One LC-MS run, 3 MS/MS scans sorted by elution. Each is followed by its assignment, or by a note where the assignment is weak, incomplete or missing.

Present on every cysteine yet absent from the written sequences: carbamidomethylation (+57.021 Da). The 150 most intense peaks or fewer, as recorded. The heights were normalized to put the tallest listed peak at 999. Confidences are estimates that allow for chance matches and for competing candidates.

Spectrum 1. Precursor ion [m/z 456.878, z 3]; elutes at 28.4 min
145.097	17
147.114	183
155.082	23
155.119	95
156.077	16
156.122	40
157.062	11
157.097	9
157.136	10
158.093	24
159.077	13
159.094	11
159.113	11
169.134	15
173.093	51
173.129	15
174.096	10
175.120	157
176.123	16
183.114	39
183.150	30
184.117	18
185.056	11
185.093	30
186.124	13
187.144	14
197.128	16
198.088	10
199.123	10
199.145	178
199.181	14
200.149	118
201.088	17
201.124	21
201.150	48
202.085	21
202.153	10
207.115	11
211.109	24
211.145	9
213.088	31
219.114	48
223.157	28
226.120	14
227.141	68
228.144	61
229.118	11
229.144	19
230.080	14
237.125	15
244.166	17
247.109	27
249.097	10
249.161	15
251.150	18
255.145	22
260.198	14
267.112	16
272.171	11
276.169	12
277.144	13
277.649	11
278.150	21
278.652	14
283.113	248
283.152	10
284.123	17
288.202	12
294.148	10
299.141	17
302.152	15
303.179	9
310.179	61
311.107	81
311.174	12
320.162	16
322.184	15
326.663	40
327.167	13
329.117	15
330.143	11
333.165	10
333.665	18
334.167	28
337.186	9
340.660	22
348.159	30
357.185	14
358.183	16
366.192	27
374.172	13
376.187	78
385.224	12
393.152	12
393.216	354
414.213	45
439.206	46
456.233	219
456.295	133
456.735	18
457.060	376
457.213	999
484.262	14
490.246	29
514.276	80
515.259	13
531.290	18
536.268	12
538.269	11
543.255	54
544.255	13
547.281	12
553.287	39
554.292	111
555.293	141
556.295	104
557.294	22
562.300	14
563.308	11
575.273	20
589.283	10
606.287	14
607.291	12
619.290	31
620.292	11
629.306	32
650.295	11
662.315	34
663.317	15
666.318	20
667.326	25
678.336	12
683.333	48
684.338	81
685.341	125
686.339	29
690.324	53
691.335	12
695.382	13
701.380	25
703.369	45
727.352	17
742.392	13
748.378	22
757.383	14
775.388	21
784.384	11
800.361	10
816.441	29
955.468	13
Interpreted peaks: 175.120 -> y1; 276.169 -> y2; 207.115 -> y3++; 484.262 -> y4; 727.352 -> y6; 955.468 -> y8; 202.085 -> b2; 158.093 -> y1-NH3; 575.273 -> y10-H2O++; 185.056 -> b2-NH3; 176.123 -> y1 M+1
Possible identities:
- SNDPDLNEAHTR, 30%

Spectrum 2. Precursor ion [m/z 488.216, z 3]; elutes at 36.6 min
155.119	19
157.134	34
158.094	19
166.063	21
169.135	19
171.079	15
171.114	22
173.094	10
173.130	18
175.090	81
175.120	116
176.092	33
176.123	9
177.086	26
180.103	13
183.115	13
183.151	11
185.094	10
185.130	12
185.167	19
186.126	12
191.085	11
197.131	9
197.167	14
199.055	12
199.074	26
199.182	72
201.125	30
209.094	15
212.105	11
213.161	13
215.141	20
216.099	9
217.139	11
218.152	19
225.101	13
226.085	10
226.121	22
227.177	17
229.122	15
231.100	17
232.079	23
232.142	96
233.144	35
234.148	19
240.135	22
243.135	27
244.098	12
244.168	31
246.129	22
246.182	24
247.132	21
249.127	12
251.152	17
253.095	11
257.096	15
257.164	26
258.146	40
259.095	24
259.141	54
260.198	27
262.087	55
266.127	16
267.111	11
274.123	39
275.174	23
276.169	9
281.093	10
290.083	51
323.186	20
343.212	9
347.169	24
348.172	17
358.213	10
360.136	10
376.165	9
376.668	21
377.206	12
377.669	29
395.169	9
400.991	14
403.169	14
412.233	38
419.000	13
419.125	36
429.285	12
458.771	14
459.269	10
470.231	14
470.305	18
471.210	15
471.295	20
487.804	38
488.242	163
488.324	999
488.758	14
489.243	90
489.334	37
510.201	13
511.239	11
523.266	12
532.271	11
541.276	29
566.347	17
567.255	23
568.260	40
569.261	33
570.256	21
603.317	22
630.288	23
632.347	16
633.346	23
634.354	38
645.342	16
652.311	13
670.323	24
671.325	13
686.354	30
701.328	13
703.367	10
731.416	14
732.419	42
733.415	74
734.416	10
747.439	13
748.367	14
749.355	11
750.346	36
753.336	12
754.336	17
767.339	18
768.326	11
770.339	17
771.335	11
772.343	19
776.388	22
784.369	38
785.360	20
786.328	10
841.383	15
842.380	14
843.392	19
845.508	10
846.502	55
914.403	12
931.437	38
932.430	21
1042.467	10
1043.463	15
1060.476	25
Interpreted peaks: 275.174 -> y2; 412.233 -> y3; 541.276 -> y4; 670.323 -> y5; 784.369 -> y6; 931.437 -> y7; 1060.476 -> y8; 274.123 -> b2; 403.169 -> b3; 257.164 -> y2-H2O; 258.146 -> y2-NH3; 523.266 -> y4-H2O; 652.311 -> y5-H2O; 767.339 -> y6-NH3; 914.403 -> y7-NH3; 1042.467 -> y8-H2O; 1043.463 -> y8-NH3; 246.129 -> a2; 671.325 -> y5 M+1
Possible identities:
- LCEEFNEEHQK, 90%
Calculated mass: 1461.6194 Da | Protein match: phenylalanine--tRNA ligase (FRSA, E0D4V6) | Location: 22-32 | Species: Bombyx mori

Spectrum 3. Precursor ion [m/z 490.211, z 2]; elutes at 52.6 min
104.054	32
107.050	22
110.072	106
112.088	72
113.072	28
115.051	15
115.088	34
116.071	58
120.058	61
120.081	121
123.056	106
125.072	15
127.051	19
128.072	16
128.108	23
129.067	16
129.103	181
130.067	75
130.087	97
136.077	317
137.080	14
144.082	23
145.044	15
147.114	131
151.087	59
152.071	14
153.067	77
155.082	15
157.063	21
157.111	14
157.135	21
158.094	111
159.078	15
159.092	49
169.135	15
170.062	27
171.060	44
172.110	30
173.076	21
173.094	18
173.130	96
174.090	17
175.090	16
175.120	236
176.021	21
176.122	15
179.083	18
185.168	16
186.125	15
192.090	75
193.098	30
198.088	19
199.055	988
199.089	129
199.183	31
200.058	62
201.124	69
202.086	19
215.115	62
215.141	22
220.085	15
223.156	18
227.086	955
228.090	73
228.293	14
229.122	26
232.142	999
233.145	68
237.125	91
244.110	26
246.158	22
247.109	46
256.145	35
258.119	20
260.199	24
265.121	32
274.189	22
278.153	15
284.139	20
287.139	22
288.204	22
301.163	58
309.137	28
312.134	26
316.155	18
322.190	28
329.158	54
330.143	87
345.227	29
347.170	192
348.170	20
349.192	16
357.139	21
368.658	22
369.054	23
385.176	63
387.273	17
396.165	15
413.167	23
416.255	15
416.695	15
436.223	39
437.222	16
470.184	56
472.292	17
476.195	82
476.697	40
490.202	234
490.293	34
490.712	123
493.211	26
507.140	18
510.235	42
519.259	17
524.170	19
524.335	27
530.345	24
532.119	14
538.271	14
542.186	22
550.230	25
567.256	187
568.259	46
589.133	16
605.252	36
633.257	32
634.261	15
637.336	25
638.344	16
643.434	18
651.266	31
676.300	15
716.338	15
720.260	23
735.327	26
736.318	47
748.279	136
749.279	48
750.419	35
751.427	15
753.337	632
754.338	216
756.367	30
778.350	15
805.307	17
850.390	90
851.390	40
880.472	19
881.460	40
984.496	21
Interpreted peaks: 175.120 -> y1; 232.142 -> y2; 347.170 -> y3; 510.235 -> y4; 633.257 -> b6; 748.279 -> b7; 805.307 -> b8; 157.111 -> y1-H2O; 158.094 -> y1-NH3; 215.115 -> y2-NH3; 329.158 -> y3-H2O; 330.143 -> y3-NH3; 493.211 -> y4-NH3; 247.109 -> y4-NH3++; 112.088 -> imm R-NH3; 136.077 -> imm Y; 137.080 -> imm Y M+1; 176.122 -> y1 M+1; 233.145 -> y2 M+1; 348.170 -> y3 M+1; 634.261 -> b6 M+1; 749.279 -> b7 M+1
Possible identities:
- DGEAPYDGR, 35%

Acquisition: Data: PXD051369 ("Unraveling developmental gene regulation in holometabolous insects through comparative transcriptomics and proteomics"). The sample was sourced from Bombyx mori. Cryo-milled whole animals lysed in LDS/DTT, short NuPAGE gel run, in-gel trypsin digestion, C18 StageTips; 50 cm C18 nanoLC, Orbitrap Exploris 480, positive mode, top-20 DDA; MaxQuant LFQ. Experimental condition: material: whole animal; time: egg, freshly laid (white); stage: egg. Proteolysis was carried out with trypsin. Spectra were recorded on Orbitrap Exploris 480 using HCD fragmentation.